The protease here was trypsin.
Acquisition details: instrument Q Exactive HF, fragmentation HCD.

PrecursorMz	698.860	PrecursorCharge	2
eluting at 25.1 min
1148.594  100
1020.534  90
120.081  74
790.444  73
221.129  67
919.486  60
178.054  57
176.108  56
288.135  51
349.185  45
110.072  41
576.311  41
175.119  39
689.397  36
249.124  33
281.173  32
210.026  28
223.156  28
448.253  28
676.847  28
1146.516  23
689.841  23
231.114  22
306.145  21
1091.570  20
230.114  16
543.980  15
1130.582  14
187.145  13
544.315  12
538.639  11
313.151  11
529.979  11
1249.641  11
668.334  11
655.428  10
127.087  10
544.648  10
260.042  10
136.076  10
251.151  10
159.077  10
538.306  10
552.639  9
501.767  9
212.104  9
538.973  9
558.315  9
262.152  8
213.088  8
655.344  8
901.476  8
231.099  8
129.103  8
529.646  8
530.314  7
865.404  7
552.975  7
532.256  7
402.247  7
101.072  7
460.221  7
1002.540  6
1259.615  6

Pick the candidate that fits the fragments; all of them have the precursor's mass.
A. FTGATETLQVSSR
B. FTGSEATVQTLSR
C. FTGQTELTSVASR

Option A.

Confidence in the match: 0.99
What each peak is: y11 = 1148.594 | y9 = 1020.534 | imm F = 120.081 | y7 = 790.444 | a2 = 221.129 | y8 = 919.486 | b3-H2O = 288.135 | y3 = 349.185 | y5 = 576.311 | y1 = 175.119 | y6 = 689.397 | b2 = 249.124 | y4 = 448.253 | b2-H2O = 231.114 | b3 = 306.145 | y10 = 1091.570 | internal TGA = 230.114 | y11-H2O = 1130.582 | y12 = 1249.641 | internal TG = 159.077 | y9-H2O²⁺ = 501.767 | internal TGA-H2O = 212.104 | y2 = 262.152 | internal TE-H2O = 213.088 | y8-H2O = 901.476 | internal TE = 231.099 | imm Q = 101.072 | b5-H2O = 460.221